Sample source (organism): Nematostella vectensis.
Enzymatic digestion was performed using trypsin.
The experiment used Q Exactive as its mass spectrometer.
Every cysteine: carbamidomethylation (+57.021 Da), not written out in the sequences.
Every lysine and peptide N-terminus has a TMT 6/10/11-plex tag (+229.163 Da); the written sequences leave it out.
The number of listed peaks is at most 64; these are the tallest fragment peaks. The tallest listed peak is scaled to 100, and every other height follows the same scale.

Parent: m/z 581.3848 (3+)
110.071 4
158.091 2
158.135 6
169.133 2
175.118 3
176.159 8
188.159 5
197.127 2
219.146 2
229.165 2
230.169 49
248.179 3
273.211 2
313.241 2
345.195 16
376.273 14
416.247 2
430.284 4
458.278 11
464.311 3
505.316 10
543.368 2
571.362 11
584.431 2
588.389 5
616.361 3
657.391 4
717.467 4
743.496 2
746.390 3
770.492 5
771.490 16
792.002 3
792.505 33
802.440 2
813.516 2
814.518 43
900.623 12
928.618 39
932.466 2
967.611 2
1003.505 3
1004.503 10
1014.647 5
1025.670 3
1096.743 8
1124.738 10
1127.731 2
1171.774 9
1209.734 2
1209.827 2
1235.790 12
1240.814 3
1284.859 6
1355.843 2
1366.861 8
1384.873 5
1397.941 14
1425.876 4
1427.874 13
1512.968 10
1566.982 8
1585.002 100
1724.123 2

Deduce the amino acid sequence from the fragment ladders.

For precursor m/z 581.3848 and charge 3+: neutral mass 1741.133 Da.

y series, C-terminal residue first, counted from water plus a proton (19.018):
y1 376.273: +357.255 = K(+229.16)
y2 505.316: +129.043 = E
y4 717.467: +212.151 = a gap that could be L/I + V
y5 814.518: +97.051 = P
y6 1171.774: +357.256 = K(+229.16)
y7 1284.859: +113.085 = L/I
y8 1397.941: +113.082 = L/I
The gap from the last y ion to the whole peptide (MH+) is 344.20, which corresponds to D with the terminal +229.16

Stepping through the b ions from the N-terminus, beginning from a proton (1.007):
b1 345.195: +344.188 = D with the terminal +229.16
b2 458.278: +113.083 = L/I
b3 571.362: +113.084 = L/I
b4 928.618: +357.256 = K(+229.16)
b5 1025.670: +97.052 = P
b6 1124.738: +99.068 = V
b8 1366.861: +242.123 = a gap that could be E + L/I
From the final b ion to the whole peptide (MH+ minus water): 357.27 = K(+229.16)

Between the cleavages of b 1124.738 and y 505.316, by the precursor mass: 113.09 = L/I

The peptide in the match is DLLKPVLEK, at 1741.132 Da by calculation. Caveat: nothing in these steps tells L from I.

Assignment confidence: 0.99
Interpreted peaks: 376.273 [y1 +K], 505.316 [y2 +E], 717.467 [y4 +VL], 814.518 [y5 +P], 1171.774 [y6 +K], 1284.859 [y7 +L], 1397.941 [y8 +L], 345.195 [b1 +D], 458.278 [b2 +L], 571.362 [b3 +L], 928.618 [b4 +K], 1025.670 [b5 +P], 1124.738 [b6 +V], 1366.861 [b8 +LE], 430.284 [a2], 543.368 [a3], 900.623 [a4], 1096.743 [a6], 584.431 [internal LLK], 230.169 [whole tag]